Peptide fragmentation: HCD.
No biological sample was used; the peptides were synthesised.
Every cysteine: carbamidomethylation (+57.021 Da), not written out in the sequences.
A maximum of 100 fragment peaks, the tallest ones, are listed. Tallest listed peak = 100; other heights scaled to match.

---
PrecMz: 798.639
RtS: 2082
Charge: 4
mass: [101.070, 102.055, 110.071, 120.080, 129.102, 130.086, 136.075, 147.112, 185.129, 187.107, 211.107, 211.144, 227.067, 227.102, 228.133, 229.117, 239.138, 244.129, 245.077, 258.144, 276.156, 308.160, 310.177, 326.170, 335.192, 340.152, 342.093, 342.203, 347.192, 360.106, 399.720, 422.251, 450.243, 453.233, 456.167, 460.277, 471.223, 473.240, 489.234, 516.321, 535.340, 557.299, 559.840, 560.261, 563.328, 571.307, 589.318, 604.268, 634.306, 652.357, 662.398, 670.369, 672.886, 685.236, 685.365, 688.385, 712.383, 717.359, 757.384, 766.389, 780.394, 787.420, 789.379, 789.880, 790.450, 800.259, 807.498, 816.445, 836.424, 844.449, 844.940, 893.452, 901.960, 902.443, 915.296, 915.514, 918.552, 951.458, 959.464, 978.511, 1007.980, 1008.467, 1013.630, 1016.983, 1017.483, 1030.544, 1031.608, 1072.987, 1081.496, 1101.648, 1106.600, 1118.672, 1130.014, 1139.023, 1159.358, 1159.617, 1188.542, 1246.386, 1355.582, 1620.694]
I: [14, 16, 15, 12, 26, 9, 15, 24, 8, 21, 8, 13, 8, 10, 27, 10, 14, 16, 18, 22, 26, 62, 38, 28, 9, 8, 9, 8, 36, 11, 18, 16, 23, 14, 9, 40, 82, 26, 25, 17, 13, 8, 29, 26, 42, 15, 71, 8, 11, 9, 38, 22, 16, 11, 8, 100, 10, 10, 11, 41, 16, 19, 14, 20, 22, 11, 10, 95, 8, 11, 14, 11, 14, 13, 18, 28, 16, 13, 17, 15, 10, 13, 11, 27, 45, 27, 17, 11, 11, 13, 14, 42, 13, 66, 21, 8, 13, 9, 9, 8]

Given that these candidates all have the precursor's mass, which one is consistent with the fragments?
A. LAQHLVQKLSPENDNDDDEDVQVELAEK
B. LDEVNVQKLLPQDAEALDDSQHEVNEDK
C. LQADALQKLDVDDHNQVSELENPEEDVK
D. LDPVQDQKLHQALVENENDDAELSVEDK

It is A, LAQHLVQKLSPENDNDDDEDVQVELAEK. Ion matches (b and y): 27 for A, 2 for B, 1 for C and 3 for D.

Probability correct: 0.99
Ions assigned: y1 at 147.112; y2 at 276.156; y3 at 347.192; y4 at 460.277; y5 at 589.318; y6 at 688.385; y7 at 816.445; y8 at 915.514; y9 at 1030.544; b2 at 185.129; b4 at 450.243; b5 at 563.328; b6 at 662.398; b7 at 790.450; b8 at 918.552; b9²⁺ at 516.321; b10 at 1118.672; b10²⁺ at 559.840; b12²⁺ at 672.886; b14²⁺ at 787.420; b15²⁺ at 844.449; b16²⁺ at 901.960; b17²⁺ at 959.464; b18²⁺ at 1016.983; b19²⁺ at 1081.496; b20²⁺ at 1139.023; b21²⁺ at 1188.542; y1-H2O at 129.102; y1-NH3 at 130.086; y2-H2O at 258.144; y5-H2O at 571.307; y6-H2O at 670.369; y7-H2O²⁺ at 399.720; b9-H2O at 1013.630; b10-NH3 at 1101.648; b16-NH3²⁺ at 893.452; b18-H2O²⁺ at 1007.980; b18-NH3²⁺ at 1008.467; b19-NH3²⁺ at 1072.987; b20-H2O²⁺ at 1130.014; a4 at 422.251; internal VE-H2O at 211.107; internal DE-H2O at 227.067; internal PE at 227.102; internal VQ at 228.133; internal VE at 229.117; internal DE at 245.077; internal DDE-H2O at 342.093; internal VEL at 342.203; internal DDE at 360.106; Q immonium at 101.070; E immonium at 102.055; H immonium at 110.071; b18²⁺ 13C at 1017.483